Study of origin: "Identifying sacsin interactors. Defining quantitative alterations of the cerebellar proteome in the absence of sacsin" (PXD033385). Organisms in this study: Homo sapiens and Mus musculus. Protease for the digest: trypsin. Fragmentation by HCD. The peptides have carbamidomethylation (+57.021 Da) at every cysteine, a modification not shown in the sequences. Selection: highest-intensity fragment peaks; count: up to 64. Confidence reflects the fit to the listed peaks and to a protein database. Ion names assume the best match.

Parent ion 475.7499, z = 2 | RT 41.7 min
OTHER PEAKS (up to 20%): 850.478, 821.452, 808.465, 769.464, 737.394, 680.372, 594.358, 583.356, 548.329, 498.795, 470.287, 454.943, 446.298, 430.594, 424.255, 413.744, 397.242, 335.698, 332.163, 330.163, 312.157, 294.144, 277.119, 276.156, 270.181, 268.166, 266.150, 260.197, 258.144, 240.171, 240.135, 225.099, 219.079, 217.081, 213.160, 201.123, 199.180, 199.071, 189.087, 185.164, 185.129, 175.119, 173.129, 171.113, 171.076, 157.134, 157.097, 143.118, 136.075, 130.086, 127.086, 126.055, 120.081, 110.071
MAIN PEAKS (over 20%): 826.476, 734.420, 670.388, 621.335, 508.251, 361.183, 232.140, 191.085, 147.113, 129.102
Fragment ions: {"y1+": 175.12, "y2+": 232.14, "y3+": 361.18, "y4+": 508.25, "y5+": 621.34, "y6+": 734.42, "y7+": 821.45, "b2+": 217.08, "b3+": 330.16, "b2-H2O+": 199.07, "b3-H2O+": 312.16, "a2+": 189.09, "F immonium": 120.08}
Candidates, best first:
#1 ESLLFEGR - near certain, 99%
Explained intensity: 40%
Bonds covered: 7 of 7
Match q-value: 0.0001
Organism: Mus musculus
Further peaks fit a co-eluting peptide: M(ox)ALVGLGVSHSVLK (3+), giving y1+ 147.11, b2+ 219.08, y2+ 260.20, b3+ 332.16, y4+ 446.30, y5+ 583.36, y6+ 670.39, y8+ 826.48